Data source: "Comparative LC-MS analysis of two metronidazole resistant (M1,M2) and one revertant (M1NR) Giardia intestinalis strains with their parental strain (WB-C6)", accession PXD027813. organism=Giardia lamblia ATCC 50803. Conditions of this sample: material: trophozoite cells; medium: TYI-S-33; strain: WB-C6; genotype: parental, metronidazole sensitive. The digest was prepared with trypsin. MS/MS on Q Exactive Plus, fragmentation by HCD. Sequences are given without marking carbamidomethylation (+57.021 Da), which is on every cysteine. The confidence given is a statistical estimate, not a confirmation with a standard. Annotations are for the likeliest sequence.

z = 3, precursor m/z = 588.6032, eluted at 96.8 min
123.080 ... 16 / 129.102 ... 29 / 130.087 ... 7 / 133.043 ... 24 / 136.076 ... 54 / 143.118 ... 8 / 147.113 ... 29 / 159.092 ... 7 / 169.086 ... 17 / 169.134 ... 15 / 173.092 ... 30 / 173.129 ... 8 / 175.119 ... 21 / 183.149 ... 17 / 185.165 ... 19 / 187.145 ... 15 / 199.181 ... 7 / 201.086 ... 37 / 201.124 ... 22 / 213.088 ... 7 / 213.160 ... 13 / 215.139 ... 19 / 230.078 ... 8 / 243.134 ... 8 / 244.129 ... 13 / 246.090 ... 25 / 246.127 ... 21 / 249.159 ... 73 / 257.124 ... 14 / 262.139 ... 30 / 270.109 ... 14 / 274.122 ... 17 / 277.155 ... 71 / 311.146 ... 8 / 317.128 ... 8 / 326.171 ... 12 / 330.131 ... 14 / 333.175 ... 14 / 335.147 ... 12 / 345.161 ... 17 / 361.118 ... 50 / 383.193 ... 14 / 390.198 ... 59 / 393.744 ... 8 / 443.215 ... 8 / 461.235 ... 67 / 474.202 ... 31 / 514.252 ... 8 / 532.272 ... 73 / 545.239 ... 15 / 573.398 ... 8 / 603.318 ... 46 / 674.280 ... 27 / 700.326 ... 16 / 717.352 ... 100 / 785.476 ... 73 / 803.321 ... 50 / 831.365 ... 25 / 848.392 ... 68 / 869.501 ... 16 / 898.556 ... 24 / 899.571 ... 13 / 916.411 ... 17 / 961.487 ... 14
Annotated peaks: 147.113 [y1+] | 262.139 [y2+] | 333.175 [y3+] | 390.198 [y4+] | 461.235 [y5+] | 532.272 [y6+] | 717.352 [y8+] | 848.392 [y9+] | 201.086 [b2+] | 361.118 [b3+] | 474.202 [b4+] | 545.239 [b5+] | 674.280 [b6+] | 803.321 [b7+] | 916.411 [b8+] | 129.102 [y1-H2O+] | 130.087 [y1-NH3+] | 244.129 [y2-H2O+] | 700.326 [y8-NH3+] | 831.365 [y9-NH3+] | 173.092 [a2+] | 215.139 [int. EI-CO] | 243.134 [int. EI] | 246.090 [int. MN] | 246.127 [int. CL-CO] | 257.124 [int. NAA] | 274.122 [int. CL] | 317.128 [int. MNA] | 330.131 [int. AEE] | 345.161 [int. CLA] | 443.215 [int. LAEE] | 133.043 [immonium C(cam)]
Candidate peptides:
- AECLAEEIMNAAAGADK	99%
Molecular formula: C71H118N20O28S2 | Mass error: +0.7 ppm | Share of listed intensity explained: 59% | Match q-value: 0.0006 | Termini: one end was not made by the enzyme | Order taken from the database: A1-E2, N10-A11